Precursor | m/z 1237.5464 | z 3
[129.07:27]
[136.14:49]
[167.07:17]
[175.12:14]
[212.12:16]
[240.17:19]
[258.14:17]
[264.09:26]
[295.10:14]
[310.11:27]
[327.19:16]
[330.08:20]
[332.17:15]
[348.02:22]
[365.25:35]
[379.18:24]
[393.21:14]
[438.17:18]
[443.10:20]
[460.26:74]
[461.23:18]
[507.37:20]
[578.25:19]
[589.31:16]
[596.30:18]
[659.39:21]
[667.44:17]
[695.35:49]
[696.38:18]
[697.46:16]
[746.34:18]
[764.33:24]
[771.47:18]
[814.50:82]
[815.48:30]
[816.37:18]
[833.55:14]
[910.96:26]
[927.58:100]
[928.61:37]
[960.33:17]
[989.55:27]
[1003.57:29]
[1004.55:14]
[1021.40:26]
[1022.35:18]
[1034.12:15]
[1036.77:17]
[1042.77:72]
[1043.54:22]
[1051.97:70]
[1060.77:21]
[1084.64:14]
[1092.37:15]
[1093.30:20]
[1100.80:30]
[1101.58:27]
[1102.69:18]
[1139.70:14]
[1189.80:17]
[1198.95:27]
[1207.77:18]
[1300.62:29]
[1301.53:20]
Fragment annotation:
y1: 175.12
y4: 460.26
y5: 589.31
y7: 814.50
y8: 927.58
y9: 1042.77
y11: 1300.62
y13 2+: 771.47
y16 2+: 960.33
b2: 258.14
b5 2+: 310.11
b2-H2O: 240.17
b3-H3PO4: 327.19
b7-H3PO4: 764.33
b19-H3PO4 2+: 1036.77
y18 2+ or b28-H3PO4 3+: 1051.97
y19 2+ or b20-H3PO4 2+: 1100.80
y4 13C: 461.23
y7 13C: 815.48
y8 13C: 928.61
y11 13C: 1301.53
Call: EKS[Phospho]PPDQSAVPNT[Phospho]PPST[Phospho]PVKLEEDLPQEPTSR, 75%; or EKS[Phospho]PPDQSAVPNTPPS[Phospho]T[Phospho]PVKLEEDLPQEPTSR, 10%; or EKS[Phospho]PPDQSAVPNT[Phospho]PPS[Phospho]TPVKLEEDLPQEPTSR, 5%
Protein match: Alpha-adducin (Add1, Q9QYC0); Residues: 598-629; Protein's organism: Mus musculus; Observed mass: 3709.617 Da

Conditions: Sample origin: Mus musculus. Instrument for these spectra: Orbitrap Fusion Lumos. Fragment masses are of low resolution, good to about 0.5 m/z.